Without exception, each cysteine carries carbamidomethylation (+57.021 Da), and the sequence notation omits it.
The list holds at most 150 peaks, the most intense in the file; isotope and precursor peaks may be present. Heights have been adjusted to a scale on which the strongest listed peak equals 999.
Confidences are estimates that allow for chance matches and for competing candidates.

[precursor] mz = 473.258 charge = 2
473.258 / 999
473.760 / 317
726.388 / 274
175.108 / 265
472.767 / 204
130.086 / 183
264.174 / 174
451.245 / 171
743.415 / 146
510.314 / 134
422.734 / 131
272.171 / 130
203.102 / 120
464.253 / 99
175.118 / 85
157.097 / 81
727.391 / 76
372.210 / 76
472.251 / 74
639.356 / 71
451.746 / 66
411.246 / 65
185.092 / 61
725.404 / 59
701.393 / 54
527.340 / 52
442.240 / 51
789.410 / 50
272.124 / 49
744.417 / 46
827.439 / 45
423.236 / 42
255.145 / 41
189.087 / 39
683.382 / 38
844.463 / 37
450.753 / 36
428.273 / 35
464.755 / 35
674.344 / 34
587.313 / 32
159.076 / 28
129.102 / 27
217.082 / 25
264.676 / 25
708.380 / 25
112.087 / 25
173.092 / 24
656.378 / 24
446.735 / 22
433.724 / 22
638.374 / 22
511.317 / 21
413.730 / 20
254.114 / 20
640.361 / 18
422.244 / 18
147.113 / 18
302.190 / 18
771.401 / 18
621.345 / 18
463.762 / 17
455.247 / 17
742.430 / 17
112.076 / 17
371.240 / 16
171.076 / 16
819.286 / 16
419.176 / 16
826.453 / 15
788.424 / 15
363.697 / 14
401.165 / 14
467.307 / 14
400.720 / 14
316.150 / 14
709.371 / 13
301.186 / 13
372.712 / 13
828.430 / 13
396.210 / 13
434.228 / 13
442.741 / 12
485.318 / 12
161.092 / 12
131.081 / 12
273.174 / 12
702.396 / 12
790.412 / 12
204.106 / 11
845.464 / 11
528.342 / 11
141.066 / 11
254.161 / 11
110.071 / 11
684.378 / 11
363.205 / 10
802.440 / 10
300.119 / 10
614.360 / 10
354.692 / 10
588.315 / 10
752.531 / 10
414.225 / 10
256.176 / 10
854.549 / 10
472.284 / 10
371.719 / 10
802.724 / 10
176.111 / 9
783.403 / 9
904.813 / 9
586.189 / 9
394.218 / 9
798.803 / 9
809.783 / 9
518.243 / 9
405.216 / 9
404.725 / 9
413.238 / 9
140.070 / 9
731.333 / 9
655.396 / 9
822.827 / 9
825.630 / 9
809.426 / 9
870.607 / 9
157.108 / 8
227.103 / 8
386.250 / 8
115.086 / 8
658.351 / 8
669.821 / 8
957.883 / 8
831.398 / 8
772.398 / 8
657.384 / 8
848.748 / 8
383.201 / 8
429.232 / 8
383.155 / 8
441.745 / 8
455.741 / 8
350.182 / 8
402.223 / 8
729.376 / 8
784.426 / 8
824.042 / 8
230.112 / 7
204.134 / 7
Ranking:
- TTSQ[+0.9840]VRPR (secure)
Molecular formula: C38H68N14O14; Calculated mass: 944.5039 Da; Bonds covered: 7 of 7; Stretches of unproven order: none
Fragment annotation:
  175.118 y1+
  272.171 y2+
  428.273 y3+
  527.340 y4+
  264.174 y4++
  656.378 y5+
  743.415 y6+
  372.210 y6++
  844.463 y7+
  422.734 y7++
  203.102 b2+
  419.176 b4+
  518.243 b5+
  674.344 b6+
  771.401 b7+
  157.108 y1-H2O+
  254.161 y2-H2O+
  255.145 y2-NH3+
  411.246 y3-NH3+
  510.314 y4-NH3+
  639.356 y5-NH3+
  725.404 y6-H2O+
  726.388 y6-NH3+
  363.205 y6-H2O++
  363.697 y6-NH3++
  826.453 y7-H2O+
  827.439 y7-NH3+
  413.730 y7-H2O++
  414.225 y7-NH3++
  185.092 b2-H2O+
  272.124 b3-H2O+
  401.165 b4-H2O+
  175.108 a2+
  464.253 precursor-H2O++
  473.258 precursor++
  161.092 TS-CO internal
  171.076 TS-H2O internal
  189.087 TS internal
  217.082 SQ[+0.9840] internal
  256.176 VR internal
  316.150 SQ[+0.9840]V internal
  472.251 SQ[+0.9840]VR internal
  112.087 imm R-NH3
  176.111 a2+ isotope
  204.106 b2+ isotope
  264.676 y4++ isotope
  273.174 y2+ isotope
  372.712 y6++ isotope
  423.236 y7++ isotope
  464.755 precursor-H2O++ isotope
  473.760 precursor++ isotope
  511.317 y4-NH3+ isotope
  528.342 y4+ isotope
  640.361 y5-NH3+ isotope
  657.384 y5+ isotope
  727.391 y6-NH3+ isotope
  744.417 y6+ isotope
  772.398 b7+ isotope
  845.464 y7+ isotope

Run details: The sample originates from Homo sapiens. Sample conditions: clinical group: histologically normal; time: adult; material: platelets; extract: SDS-PAGE gel protein fractionation; method: gel fractionation, LTQ Orbitrap Elite; fraction: 22. Proteins were proteolysed with trypsin. Frag. method: HCD.